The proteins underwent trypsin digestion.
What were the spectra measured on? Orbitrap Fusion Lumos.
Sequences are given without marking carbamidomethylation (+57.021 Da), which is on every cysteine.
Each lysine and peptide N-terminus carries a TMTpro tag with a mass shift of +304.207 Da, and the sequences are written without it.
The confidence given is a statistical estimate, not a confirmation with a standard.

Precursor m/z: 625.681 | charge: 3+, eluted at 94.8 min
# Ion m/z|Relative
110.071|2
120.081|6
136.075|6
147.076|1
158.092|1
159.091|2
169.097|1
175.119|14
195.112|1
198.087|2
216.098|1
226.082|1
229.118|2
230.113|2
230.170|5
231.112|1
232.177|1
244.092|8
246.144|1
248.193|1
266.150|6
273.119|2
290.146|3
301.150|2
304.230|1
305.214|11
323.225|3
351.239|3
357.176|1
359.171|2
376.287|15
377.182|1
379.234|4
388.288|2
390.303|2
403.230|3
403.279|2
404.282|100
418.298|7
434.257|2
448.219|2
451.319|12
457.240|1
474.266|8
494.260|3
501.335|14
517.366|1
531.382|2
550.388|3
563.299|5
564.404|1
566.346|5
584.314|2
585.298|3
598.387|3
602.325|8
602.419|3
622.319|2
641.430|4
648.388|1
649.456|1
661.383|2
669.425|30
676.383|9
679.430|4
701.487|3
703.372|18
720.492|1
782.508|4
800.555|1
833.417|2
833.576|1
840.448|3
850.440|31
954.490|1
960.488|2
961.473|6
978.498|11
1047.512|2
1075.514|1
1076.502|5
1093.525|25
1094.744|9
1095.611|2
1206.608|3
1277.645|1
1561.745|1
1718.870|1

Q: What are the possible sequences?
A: VPPAIN(deam)QFTQALDR (confidence 0.99)

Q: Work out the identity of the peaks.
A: 120.081 imm(F), 158.092 y1-NH3, 169.097 internal-PA, 175.119 y1, 195.112 internal-PP, 216.098 internal-N(deam)Q-CO, 229.118 internal-IN(deam), 230.113 internal-TQ, 244.092 internal-N(deam)Q, 266.150 internal-PPA, 273.119 y2-NH3, 290.146 y2, 301.150 internal-TQA, 305.214 intact tag, 357.176 internal-IN(deam)Q, 359.171 internal-QFT-H2O, 376.287 a1, 377.182 internal-QFT, 379.234 internal-PPAI, 403.230 y3, 404.282 b1, 448.219 internal-FTQA, 457.240 y4-NH3, 474.266 y4, 494.260 internal-PPAIN(deam), 501.335 b2, 584.314 y5-H2O, 585.298 y5-NH3, 598.387 b3, 602.325 y5, 622.319 internal-PPAIN(deam)Q, 641.430 a4, 669.425 b4, 703.372 y6, 782.508 b5, 833.417 y7-NH3, 850.440 y7, 960.488 y8-H2O, 961.473 y8-NH3, 978.498 y8, 1075.514 y9-H2O, 1076.502 y9-NH3, 1093.525 y9, 1206.608 y10, 1277.645 y11

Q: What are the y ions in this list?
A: y1, y2, y3, y4, y5, y6, y7, y8, y9, y10 and y11.